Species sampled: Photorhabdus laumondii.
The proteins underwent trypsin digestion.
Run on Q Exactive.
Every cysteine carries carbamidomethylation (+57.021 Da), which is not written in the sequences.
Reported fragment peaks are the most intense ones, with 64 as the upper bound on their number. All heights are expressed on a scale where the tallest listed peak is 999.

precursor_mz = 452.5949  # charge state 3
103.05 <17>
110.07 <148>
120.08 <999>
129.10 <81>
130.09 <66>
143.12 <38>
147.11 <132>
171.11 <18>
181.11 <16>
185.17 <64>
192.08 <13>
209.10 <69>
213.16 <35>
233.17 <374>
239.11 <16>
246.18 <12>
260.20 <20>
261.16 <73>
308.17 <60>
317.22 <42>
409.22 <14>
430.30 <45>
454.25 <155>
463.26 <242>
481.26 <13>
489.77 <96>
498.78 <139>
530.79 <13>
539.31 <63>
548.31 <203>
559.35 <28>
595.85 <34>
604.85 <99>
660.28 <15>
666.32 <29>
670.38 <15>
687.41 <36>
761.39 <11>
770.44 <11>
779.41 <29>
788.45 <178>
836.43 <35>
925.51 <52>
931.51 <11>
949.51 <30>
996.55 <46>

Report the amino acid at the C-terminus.
That is lysine (K).

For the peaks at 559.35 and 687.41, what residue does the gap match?
The match is glutamine (Q): gap 128.06, residue mass 128.06.

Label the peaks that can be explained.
{"110.07": "imm. H", "120.08": "imm. F", "129.10": "y1-H2O", "130.09": "y1-NH3", "143.12": "VA-CO internal", "147.11": "y1", "171.11": "VA internal", "181.11": "AH-CO internal", "185.17": "LV-CO internal", "209.10": "AH internal", "213.16": "LV internal", "233.17": "a2", "239.11": "HT internal", "260.20": "y2", "261.16": "b2", "308.17": "VAH internal", "317.22": "y3", "409.22": "VAHT internal", "430.30": "y4", "454.25": "y8-H2O++", "463.26": "y8++", "489.77": "y9-H2O++", "498.78": "y9++", "539.31": "y10-H2O++", "548.31": "y10++", "559.35": "y5", "595.85": "y11-H2O++", "604.85": "y11++", "670.38": "y6-NH3", "687.41": "y6", "770.44": "y7-H2O", "788.45": "y7", "925.51": "y8", "996.55": "y9"}

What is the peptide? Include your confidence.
{"FLVAHTQELGLK": "high"}

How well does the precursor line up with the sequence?
Compared with the calculated m/z (452.5942), the error amounts to +1.5 ppm.

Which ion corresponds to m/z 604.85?
m/z 604.85 = y11++; the last 11 residues (LVAHTQELGLK), charge 2+.

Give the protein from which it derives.
Cytosol non-specific dipeptidase (pepD, A0A6L9JLP9), residues 234 to 245.